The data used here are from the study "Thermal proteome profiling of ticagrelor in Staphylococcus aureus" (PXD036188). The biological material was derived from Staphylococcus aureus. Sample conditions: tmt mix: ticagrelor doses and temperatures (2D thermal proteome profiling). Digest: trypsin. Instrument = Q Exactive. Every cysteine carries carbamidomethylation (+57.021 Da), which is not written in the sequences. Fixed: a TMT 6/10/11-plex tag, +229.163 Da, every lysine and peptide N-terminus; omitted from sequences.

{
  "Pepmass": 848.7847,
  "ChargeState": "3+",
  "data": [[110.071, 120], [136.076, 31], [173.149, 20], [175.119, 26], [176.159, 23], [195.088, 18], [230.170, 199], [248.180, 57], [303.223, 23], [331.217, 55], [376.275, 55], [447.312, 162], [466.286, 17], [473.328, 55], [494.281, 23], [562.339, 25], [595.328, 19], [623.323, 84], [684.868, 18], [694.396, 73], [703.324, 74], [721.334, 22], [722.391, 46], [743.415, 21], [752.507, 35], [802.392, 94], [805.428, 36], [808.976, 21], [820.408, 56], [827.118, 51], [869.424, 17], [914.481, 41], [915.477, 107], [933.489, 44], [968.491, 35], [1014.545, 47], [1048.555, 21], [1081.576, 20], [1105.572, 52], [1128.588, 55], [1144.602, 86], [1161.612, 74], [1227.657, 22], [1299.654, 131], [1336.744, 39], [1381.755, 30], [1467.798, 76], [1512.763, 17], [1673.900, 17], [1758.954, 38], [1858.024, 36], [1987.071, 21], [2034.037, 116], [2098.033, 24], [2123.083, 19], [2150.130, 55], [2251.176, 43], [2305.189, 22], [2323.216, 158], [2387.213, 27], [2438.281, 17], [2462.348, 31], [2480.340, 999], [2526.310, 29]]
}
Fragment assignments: tag ion 230.17 | y_2 447.31 | y_15-NH3 2034.04 | y_8 1144.60 | b_3 623.32 | a_4 694.40 | b_1 331.22 | y_1 376.28 | y_16-CH4SO 2150.13 | b_4 722.39 | b_9-CH4SO 1336.74 | y_13-CH4SO 1758.95 | y_14-CH4SO 1858.02 | b_5-CH4SO 805.43 | b_6-CH4SO 968.49 | immonium Y 136.08 | y_10-H2O 1381.76 | y_3 562.34 | b_15 2098.03 | b_2 494.28 | a_1 303.22 | y_15-CH4SO 1987.07 | b_7-CH4SO 1081.58 | a_3 595.33 | a_2 466.29 | b_5 869.42
Interpretation: TYEVM(ox)YIVRPNIEEDAK [0.99]
Modified residues: oxidation on M5; Monoisotopic mass: 2543.3347 Da; Intensity explained: 33%; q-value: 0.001; Source protein: Small ribosomal subunit protein bS6 (rpsF, P66595); Residues: 3-19; Organism: Staphylococcus aureus